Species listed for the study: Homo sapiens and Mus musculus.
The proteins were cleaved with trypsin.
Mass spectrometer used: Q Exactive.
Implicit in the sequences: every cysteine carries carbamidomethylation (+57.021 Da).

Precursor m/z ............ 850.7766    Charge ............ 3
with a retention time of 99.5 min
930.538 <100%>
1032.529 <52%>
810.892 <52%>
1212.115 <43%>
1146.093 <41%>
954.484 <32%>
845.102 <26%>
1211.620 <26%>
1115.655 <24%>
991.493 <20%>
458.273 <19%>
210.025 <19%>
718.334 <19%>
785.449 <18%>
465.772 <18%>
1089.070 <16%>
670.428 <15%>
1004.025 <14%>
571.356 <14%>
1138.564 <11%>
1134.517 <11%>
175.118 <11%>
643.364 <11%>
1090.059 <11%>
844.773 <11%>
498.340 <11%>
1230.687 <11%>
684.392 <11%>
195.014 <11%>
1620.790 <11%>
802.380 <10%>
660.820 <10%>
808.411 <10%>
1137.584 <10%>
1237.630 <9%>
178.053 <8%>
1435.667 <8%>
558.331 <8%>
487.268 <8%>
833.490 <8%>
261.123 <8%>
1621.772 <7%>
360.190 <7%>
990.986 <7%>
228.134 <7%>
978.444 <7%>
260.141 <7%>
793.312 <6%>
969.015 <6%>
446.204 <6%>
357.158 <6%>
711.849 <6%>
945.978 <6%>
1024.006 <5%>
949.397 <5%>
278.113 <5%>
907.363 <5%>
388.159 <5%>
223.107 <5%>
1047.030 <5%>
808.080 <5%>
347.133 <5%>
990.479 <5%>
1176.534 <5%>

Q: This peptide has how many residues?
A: 23 residues long.

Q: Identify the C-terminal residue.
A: Arginine [R].

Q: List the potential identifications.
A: {"KMNLGVGAYRDDN(deam)GKPYVLPSVR": 0.99}

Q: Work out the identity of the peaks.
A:
  175.118 y1+
  458.273 y4+
  571.356 y5+
  670.428 y6+
  833.490 y7+
  930.538 y8+
  465.772 y8++
  1115.655 y10+
  558.331 y10++
  1230.687 y11+
  954.484 y17++
  1004.025 y18++
  1032.529 y19++
  1089.070 y20++
  1146.093 y21++
  1211.620 y22++
  808.080 y22+++
  260.141 b2+
  487.268 b4+
  643.364 b6+
  660.820 b12++
  1435.667 b13+
  718.334 b13++
  1620.790 b15+
  810.892 b15++
  990.479 b18++
  1047.030 b19++
  945.978 y17-NH3++
  1024.006 y19-NH3++
  1137.584 y21-NH3++
  357.158 b3-NH3+
  802.380 b15-NH3++
  844.773 precursor-H2O+++
  845.102 precursor-NH3+++
  228.134 int(NL)
  261.123 int(PY)
  360.190 int(PYV)
  808.411 y22+++ iso1
  990.986 b18++ iso1
  1212.115 y22++ iso1